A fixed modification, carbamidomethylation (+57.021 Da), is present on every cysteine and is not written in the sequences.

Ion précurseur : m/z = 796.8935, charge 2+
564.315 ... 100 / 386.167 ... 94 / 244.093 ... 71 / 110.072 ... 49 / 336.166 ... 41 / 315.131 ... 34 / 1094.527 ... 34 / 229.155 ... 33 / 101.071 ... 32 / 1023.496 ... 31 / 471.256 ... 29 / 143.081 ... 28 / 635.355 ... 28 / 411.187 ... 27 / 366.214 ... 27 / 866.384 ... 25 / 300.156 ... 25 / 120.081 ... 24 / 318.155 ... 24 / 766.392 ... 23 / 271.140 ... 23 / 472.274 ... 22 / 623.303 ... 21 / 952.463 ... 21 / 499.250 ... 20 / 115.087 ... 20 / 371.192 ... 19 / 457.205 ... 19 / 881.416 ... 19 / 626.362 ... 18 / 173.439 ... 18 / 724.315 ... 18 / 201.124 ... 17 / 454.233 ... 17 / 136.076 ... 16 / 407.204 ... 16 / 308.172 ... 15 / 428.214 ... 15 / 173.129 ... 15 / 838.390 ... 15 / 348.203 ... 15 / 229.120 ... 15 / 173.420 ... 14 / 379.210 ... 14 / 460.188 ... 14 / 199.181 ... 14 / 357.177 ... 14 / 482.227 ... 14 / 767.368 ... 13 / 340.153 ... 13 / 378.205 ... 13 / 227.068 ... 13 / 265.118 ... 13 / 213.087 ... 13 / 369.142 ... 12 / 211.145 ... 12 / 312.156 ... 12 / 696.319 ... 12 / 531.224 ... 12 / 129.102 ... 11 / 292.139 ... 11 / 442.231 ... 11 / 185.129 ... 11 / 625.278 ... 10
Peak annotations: 229.155: y_2 +PI, 366.214: y_3 +H, 564.315: y_5 +PT, 635.355: y_6 +A, 766.392: y_7 +M, 881.416: y_8 +D, 952.463: y_9 +A, 1023.496: y_10 +A, 1094.527: y_11 +A, 143.081: b_2 +AA, 271.140: b_3 +Q, 386.167: b_4 +D, 499.250: b_5 +I, 211.145: y_2-H2O, 348.203: y_3-H2O, 369.142: b_4-NH3, 482.227: b_5-NH3, 115.087: a_2, 471.256: a_5, 185.129: int IA, 201.124: int DI-CO, 229.120: int DI, 244.093: int QD, 300.156: int DIA, 315.131: int AQD, 318.155: int PTH-H2O, 336.166: int PTH, 357.177: int QDI, 371.192: int DIAA, 407.204: int APTH, 428.214: int AQDI, 101.071: imm Q, 110.072: imm H
Leading candidate: AAQDIAAADMAPTHPI
Assignment confidence: 99%
PTMs: none
Calculated monoisotopic mass: 1591.7664 Da
Precursor mass error: +3.8 ppm
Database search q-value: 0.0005
Source protein: 14-3-3-like protein G-BOX factor 14 lambda (GRF6, P48349)
Protein positions: 160-175
Species: Arabidopsis thaliana
Specificity: one end was not made by the enzyme

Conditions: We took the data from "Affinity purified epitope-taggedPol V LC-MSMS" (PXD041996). The analysed material came from Arabidopsis thaliana. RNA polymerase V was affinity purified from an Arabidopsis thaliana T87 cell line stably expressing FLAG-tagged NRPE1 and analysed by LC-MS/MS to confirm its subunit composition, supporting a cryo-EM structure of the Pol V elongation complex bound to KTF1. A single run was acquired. Anti-FLAG affinity purification of Pol V from T87 cells, anion exchange, filter-aided urea/IAA processing, trypsin digestion; C18 nanoLC 60 min gradient, Q Exactive data-dependent top 10 HCD. Experimental condition: strain: T87 cell line; material: cultured cells; genotype: stably expressing 3xFLAG-10xHis-NRPE1 and GFP; extract: anti-FLAG affinity purified Pol V complex; medium: JPL3 medium. The digest was prepared with trypsin. MS instrument: Q Exactive | fragmentation: HCD.